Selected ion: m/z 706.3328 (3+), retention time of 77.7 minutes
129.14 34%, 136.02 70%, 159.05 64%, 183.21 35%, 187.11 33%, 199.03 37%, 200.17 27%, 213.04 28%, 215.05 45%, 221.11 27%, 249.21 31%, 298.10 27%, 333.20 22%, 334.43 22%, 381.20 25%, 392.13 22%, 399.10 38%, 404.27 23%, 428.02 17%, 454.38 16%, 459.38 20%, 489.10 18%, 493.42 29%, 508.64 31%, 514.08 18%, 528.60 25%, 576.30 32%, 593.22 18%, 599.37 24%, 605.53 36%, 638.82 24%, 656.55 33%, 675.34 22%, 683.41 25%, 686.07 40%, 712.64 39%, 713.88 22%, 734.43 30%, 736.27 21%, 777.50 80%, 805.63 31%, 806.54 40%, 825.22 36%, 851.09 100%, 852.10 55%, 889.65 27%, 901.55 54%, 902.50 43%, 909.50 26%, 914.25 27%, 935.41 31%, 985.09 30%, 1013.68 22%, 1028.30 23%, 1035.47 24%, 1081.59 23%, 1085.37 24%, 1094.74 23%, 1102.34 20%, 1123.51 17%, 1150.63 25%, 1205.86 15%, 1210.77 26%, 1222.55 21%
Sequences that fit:
1) ESVTFEDVSVDFSRGEWK (confidence 99%)
PTMs: none
Chemical formula: C94H137N23O33
Calculated mass: 2115.9749 Da
Intensity explained: 28%
Cleavages seen: 8 of 17
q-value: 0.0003
Neutral mass: 2115.977 Da
Marked peaks:
129.14 34% "y1-18", 136.02 70% "n/a", 159.05 64% "imm. W", 183.21 35% "n/a", 187.11 33% "n/a", 199.03 37% "b2-18", 200.17 27% "n/a", 213.04 28% "n/a", 215.05 45% "n/a", 221.11 27% "n/a", 249.21 31% "n/a", 298.10 27% "b3-18", 333.20 22% "y2", 334.43 22% "n/a", 381.20 25% "n/a", 392.13 22% "n/a", 399.10 38% "n/a", 404.27 23% "n/a", 428.02 17% "n/a", 454.38 16% "b8(2+)", 459.38 20% "n/a", 489.10 18% "n/a", 493.42 29% "n/a", 508.64 31% "n/a", 514.08 18% "n/a", 528.60 25% "n/a", 576.30 32% "n/a", 593.22 18% "n/a", 599.37 24% "n/a", 605.53 36% "n/a", 638.82 24% "n/a", 656.55 33% "n/a", 675.34 22% "y5", 683.41 25% "n/a", 686.07 40% "n/a", 712.64 39% "y12(2+) or b13-18(2+)", 713.88 22% "n/a", 734.43 30% "n/a", 736.27 21% "n/a", 777.50 80% "y13(2+)", 805.63 31% "n/a", 806.54 40% "n/a", 825.22 36% "n/a", 851.09 100% "y14(2+)", 852.10 55% "n/a", 889.65 27% "n/a", 901.55 54% "y15(2+)", 902.50 43% "n/a", 909.50 26% "y7", 914.25 27% "n/a", 935.41 31% "n/a", 985.09 30% "n/a", 1013.68 22% "n/a", 1028.30 23% "n/a", 1035.47 24% "n/a", 1081.59 23% "n/a", 1085.37 24% "n/a", 1094.74 23% "n/a", 1102.34 20% "n/a", 1123.51 17% "y9", 1150.63 25% "n/a", 1205.86 15% "n/a", 1210.77 26% "y10", 1222.55 21% "n/a"

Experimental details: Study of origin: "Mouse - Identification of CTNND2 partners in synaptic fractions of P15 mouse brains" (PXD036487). The analysed material came from Mus musculus. The sample: strain: Swiss; material: brain synaptic membrane fraction; time: postnatal day 15. Protease for the digest: trypsin. Acquisition: HCD on Orbitrap Fusion. The fragment scans are low resolution (about ±0.5 m/z).